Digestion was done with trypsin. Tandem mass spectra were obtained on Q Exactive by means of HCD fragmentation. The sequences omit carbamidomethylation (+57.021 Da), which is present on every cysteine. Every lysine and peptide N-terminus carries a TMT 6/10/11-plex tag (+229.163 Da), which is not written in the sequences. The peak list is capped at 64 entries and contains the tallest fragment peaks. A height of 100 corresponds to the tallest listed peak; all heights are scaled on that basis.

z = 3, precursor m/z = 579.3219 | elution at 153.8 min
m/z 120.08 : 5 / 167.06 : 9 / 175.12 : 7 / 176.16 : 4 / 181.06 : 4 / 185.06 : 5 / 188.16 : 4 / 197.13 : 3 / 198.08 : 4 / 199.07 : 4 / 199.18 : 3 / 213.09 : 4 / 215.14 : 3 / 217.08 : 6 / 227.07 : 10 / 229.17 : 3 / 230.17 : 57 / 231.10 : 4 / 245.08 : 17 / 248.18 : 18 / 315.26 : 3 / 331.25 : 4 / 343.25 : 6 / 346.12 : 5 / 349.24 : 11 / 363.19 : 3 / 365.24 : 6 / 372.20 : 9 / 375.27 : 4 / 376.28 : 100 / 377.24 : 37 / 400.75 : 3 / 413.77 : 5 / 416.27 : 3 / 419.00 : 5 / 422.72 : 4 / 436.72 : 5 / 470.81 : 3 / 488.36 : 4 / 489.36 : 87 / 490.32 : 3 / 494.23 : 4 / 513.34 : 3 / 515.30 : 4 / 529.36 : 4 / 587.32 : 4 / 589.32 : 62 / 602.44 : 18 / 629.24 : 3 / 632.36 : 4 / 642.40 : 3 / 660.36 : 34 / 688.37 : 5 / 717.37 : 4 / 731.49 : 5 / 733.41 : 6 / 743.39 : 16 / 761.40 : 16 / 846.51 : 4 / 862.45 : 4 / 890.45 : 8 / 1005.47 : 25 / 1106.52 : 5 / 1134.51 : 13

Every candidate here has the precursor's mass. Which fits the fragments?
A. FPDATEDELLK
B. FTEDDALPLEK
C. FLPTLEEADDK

Option: A; peptide: FPDATEDELLK.

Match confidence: 99%
Peaks accounted for:
ion	m/z
immonium F	120.08
internal-PD	213.09
internal-ED-CO	217.08
internal-ED-H2O	227.07
whole tag	230.17
internal-TE	231.10
internal-ED	245.08
internal-TED	346.12
a1	349.24
y1	376.28
b1	377.24
y2	489.36
b3	589.32
y3	602.44
internal-PDATED	629.24
a4	632.36
b4	660.36
y4	731.49
a5	733.41
b5-H2O	743.39
b5	761.40
y5	846.51
a6	862.45
b6	890.45
b7	1005.47
a8	1106.52
b8	1134.51